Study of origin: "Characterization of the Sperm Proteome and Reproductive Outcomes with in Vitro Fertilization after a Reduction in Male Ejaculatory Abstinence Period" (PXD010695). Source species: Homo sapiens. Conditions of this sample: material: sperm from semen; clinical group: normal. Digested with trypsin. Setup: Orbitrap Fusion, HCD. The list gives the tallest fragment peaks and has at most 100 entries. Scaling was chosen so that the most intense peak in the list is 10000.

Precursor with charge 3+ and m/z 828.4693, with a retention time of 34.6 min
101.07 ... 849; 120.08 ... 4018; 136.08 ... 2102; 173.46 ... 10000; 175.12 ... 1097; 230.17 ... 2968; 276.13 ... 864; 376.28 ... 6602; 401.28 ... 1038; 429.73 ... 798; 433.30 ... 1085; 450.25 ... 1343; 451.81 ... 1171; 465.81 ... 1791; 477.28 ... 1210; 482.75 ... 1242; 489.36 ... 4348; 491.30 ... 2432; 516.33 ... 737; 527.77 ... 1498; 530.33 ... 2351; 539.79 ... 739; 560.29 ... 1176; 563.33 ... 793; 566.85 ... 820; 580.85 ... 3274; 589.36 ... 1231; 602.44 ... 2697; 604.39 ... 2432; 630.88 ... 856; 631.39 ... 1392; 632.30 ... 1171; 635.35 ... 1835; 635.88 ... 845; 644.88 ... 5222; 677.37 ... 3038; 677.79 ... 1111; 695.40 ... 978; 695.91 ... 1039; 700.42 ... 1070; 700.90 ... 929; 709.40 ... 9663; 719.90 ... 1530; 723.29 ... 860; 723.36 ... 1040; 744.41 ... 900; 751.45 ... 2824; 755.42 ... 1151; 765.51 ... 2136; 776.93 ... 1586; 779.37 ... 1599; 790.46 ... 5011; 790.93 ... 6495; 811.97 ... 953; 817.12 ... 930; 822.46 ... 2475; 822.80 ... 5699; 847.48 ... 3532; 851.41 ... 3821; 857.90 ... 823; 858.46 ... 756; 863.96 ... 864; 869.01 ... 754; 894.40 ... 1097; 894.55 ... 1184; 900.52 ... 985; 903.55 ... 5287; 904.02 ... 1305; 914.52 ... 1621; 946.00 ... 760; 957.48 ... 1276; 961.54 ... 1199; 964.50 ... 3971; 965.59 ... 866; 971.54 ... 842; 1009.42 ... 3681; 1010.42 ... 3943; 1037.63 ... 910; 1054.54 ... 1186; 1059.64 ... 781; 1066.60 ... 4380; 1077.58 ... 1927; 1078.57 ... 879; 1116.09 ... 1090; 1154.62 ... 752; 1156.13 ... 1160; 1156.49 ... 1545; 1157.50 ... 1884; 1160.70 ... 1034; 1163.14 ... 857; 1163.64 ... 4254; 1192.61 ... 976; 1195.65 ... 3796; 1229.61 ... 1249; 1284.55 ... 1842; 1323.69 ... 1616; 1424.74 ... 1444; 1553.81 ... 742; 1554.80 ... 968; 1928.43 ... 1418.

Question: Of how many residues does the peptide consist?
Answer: 16 residues in total.

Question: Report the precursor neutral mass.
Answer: Take the m/z, subtract 1.00728, multiply what remains by 3, and you get 2482.386 Da.

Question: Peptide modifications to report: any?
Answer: Yes. To be listed: a TMT 6/10/11-plex tag on the N-terminus and a TMT 6/10/11-plex tag on K1.

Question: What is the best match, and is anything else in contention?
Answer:
1. (tmt)-K(tmt)LTEETQEYILNLFQR (99%)

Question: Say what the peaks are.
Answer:
imm(Q)	101.07
imm(F)	120.08
imm(Y)	136.08
y1	175.12
cleaved tag	230.17
int(FQ)	276.13
b3++	401.28
y3	450.25
b4++	465.81
b5++	530.33
y4	563.33
b6++	580.85
b7-H2O++	635.88
b7++	644.88
y5	677.37
b8++	709.40
y6	790.46
b9++	790.93
prec-H2O+++	822.46
prec-NH3+++	822.80
b10++	847.48
y7	903.55
b11++	904.02
b5	1059.64
y8	1066.60
b6	1160.70
y9	1195.65
y10	1323.69
y11	1424.74
y12	1553.81
y12 13C	1554.80

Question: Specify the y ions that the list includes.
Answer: y1, y3, y4, y5, y6, y7, y8, y9, y10, y11 and y12.